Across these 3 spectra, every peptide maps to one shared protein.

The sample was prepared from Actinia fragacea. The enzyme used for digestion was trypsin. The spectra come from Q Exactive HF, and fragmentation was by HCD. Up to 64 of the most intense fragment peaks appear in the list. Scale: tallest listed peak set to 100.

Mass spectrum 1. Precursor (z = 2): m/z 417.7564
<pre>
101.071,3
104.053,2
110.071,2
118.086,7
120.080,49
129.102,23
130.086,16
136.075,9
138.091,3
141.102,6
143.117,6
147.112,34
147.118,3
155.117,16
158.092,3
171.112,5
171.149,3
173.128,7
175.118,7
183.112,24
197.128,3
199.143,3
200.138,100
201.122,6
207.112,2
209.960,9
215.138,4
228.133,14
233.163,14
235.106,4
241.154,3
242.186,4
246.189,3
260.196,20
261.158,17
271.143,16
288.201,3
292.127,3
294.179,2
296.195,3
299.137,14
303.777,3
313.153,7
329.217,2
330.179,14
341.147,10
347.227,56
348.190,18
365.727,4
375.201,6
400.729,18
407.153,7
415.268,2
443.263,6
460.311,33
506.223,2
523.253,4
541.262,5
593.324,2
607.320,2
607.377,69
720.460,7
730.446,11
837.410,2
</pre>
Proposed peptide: NLFISLK (0.99)
Assignments: [(120.08, "immonium F"), (129.10, "y1-H2O"), (130.09, "y1-NH3"), (147.11, "y1"), (173.13, "internal IS-CO"), (183.11, "internal IS-H2O"), (200.14, "a2"), (201.12, "internal IS"), (228.13, "b2"), (233.16, "internal LF-CO"), (242.19, "y2-H2O"), (260.20, "y2"), (261.16, "internal LF"), (329.22, "y3-H2O"), (330.18, "internal FIS-H2O"), (347.23, "y3"), (348.19, "internal FIS"), (375.20, "b3"), (460.31, "y4"), (607.38, "y5"), (720.46, "y6")]

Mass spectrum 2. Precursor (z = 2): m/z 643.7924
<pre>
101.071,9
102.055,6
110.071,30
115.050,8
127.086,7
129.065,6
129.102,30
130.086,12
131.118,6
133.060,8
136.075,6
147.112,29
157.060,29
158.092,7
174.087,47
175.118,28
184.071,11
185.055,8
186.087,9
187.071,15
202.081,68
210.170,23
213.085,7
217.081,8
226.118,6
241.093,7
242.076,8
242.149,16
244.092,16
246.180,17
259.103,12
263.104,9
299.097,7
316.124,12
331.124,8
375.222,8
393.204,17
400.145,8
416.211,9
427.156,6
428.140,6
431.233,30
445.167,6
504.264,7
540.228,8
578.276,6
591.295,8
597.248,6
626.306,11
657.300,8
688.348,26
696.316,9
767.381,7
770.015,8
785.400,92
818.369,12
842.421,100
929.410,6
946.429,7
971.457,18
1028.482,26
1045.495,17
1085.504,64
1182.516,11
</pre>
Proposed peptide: NSGGEGPPSEEVK (0.99)
Assignments: [(102.06, "immonium E"), (115.05, "internal GG"), (129.10, "y1-H2O"), (130.09, "y1-NH3"), (147.11, "y1"), (174.09, "a2"), (184.07, "b2-H2O"), (185.06, "b2-NH3"), (187.07, "internal GE"), (202.08, "b2"), (217.08, "internal SE"), (241.09, "b3-H2O"), (242.08, "b3-NH3"), (244.09, "internal GGE"), (246.18, "y2"), (259.10, "b3"), (299.10, "b4-NH3"), (316.12, "b4"), (331.12, "internal SGGE"), (375.22, "y3"), (393.20, "y7 2+"), (427.16, "b5-H2O"), (428.14, "b5-NH3"), (445.17, "b5"), (504.26, "y4"), (540.23, "internal PPSEE"), (591.30, "y5"), (688.35, "y6"), (785.40, "y7"), (842.42, "y8"), (971.46, "y9"), (1028.48, "y10"), (1085.50, "y11")]

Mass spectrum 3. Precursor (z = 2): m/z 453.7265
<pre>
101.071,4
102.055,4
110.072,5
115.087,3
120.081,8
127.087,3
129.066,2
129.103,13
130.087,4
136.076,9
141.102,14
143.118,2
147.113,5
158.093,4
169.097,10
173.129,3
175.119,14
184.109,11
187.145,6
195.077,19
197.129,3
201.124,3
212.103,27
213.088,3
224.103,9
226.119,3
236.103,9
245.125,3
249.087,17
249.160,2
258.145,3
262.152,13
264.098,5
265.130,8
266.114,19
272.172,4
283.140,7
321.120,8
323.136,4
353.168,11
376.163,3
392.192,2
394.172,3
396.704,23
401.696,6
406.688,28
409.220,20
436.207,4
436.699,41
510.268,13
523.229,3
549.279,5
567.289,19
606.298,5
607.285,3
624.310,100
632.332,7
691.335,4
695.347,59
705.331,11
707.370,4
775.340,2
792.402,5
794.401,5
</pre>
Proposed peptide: NPAGGTFSR (0.99)
Assignments: [(101.07, "internal AG-CO"), (120.08, "immonium F"), (129.07, "internal AG"), (141.10, "internal PA-CO"), (158.09, "y1-NH3"), (169.10, "internal PA"), (175.12, "y1"), (184.11, "a2"), (195.08, "b2-NH3"), (212.10, "b2"), (226.12, "internal PAG"), (245.13, "y2-NH3"), (262.15, "y2"), (265.13, "b3-H2O"), (266.11, "b3-NH3"), (283.14, "b3"), (323.14, "b4-NH3"), (392.19, "y3-NH3"), (396.70, "y8 2+"), (409.22, "y3"), (510.27, "y4"), (549.28, "y5-H2O"), (567.29, "y5"), (606.30, "y6-H2O"), (607.29, "y6-NH3"), (624.31, "y6"), (695.35, "y7"), (792.40, "y8")]

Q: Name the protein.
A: Fibronectin type III domain-containing protein-like (LOC116286544, A0A6P8GZP3, Actinia tenebrosa).

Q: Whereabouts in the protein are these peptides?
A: NPAGGTFSR (105-113), NLFISLK (541-547), NSGGEGPPSEEVK (928-940).

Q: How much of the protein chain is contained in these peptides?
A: In residues: 29 of 1283, or 2%.